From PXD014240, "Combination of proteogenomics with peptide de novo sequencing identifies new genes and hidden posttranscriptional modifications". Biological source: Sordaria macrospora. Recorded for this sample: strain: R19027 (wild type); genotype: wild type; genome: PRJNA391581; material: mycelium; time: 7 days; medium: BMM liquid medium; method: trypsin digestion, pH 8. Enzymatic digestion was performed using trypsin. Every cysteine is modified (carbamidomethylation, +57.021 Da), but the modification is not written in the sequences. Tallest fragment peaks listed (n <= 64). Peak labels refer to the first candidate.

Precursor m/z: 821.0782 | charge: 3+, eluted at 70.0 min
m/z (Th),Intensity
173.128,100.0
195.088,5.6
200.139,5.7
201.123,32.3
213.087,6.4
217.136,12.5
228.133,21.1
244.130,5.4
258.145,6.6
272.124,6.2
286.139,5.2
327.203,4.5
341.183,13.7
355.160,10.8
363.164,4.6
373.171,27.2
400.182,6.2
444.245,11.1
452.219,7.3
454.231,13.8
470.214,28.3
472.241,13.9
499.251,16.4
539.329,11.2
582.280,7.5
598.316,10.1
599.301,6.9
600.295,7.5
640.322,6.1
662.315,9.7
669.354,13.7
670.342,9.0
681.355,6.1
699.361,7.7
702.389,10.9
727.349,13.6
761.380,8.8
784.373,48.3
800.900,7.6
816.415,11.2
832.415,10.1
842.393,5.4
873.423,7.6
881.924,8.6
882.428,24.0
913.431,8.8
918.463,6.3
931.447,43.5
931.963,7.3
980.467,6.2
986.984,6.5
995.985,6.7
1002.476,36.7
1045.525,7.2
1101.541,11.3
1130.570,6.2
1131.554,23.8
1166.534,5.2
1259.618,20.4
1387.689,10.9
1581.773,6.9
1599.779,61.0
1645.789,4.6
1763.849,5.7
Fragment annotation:
y4	470.214
y6	640.322
y7	727.349
y8	784.373
y9	931.447
y10	1002.476
y11	1101.541
y14	1387.689
y16	1599.779
y17(2+)	881.924
b2	201.123
b3	258.145
b4	373.171
b5	472.241
b6	600.295
b7	699.361
b12	1259.618
y9-H2O	913.431
y16-H2O	1581.773
y17-NH3(2+)	873.423
y19-NH3(2+)	986.984
b4-H2O	355.160
b5-H2O	454.231
b6-H2O	582.280
b7-H2O	681.355
a2	173.128
a5	444.245
internal HG	195.088
internal VQ-CO	200.139
internal PD	213.087
internal VQ	228.133
internal DK	244.130
internal GDV	272.124
internal LGD	286.139
internal VQV	327.203
internal PDK	341.183
internal AFGS	363.164
internal GDVQ	400.182
internal PDKGT	499.251
internal PDKGTV	598.316
First choice: SLGDVQVYPDKGTVAFGSGLHGWA - 99%
Precursor error: +2.2 ppm; Matched intensity: 75%; Source protein: Elongation factor 2 (SMACR_00852, A0A8S9A7J5); Protein's organism: Sordaria macrospora